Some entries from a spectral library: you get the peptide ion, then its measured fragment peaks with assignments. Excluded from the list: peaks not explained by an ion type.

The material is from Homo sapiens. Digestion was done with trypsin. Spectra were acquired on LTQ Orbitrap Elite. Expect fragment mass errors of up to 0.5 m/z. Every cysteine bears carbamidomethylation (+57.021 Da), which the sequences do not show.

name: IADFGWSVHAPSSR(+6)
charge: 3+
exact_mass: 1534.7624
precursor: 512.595
mz_values: [185.06, 300.13, 423.77, 504.01, 545.49, 619.05, 660.43, 676.56, 712.12]
intensity_values: [0.052, 0.033, 0.031, 0.124, 0.152, 0.166, 0.022, 1.000, 0.316]
ion: ["b(2)", "b(3)", "y(8)++", "b(5)", "y(10)++", "y(11)++", "y(6)", "y(12)++", "y(13)++"]
P(correct): 0.99

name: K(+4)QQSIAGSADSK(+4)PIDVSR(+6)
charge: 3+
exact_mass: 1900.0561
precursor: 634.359
mz_values: [243.20, 346.81, 367.16, 412.91, 456.25, 482.32, 590.34, 621.43, 657.16, 692.42, 693.37, 713.44, 757.27, 820.96, 824.58, 875.65, 885.32, 990.59, 991.51, 1026.60, 1059.59, 1077.61, 1078.56]
intensity_values: [0.035, 0.081, 0.175, 0.050, 0.201, 0.046, 0.101, 0.182, 0.193, 1.000, 0.281, 0.047, 0.171, 0.214, 0.054, 0.140, 0.449, 0.192, 0.102, 0.033, 0.029, 0.102, 0.044]
ion: ["b(2)-H2O", "y(6)++", "y(3)", "y(7)++", "y(8)++", "y(4)", "y(17)+++", "y(12)++", "y(13)++", "y(6)", "y(6) iso1", "y(14)++", "y(15)++", "y(16)++", "y(7)", "b(9)", "y(17)++", "b(10)", "b(10) iso1", "y(9)", "b(11)-H2O", "b(11)", "b(11) iso1"]
P(correct): 0.99

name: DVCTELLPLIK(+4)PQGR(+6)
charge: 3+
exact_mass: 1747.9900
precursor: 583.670
mz_values: [187.04, 215.07, 375.18, 446.27, 459.88, 476.18, 512.45, 516.58, 568.94, 572.96, 637.72, 688.18, 768.20, 831.44, 918.72]
intensity_values: [0.080, 0.051, 0.096, 0.065, 0.257, 0.145, 1.000, 0.192, 0.120, 0.327, 0.277, 0.684, 0.955, 0.042, 0.023]
ion: ["a(2)", "b(2)", "b(3)", "y(4)-NH3", "y(8)++", "b(4)", "y(13)+++ or b(9)-H2O++", "y(9)++", "b(10)-H2O++", "y(10)++", "y(11)++", "y(12)++", "y(13)++", "b(7)", "y(8)"]
P(correct): 0.99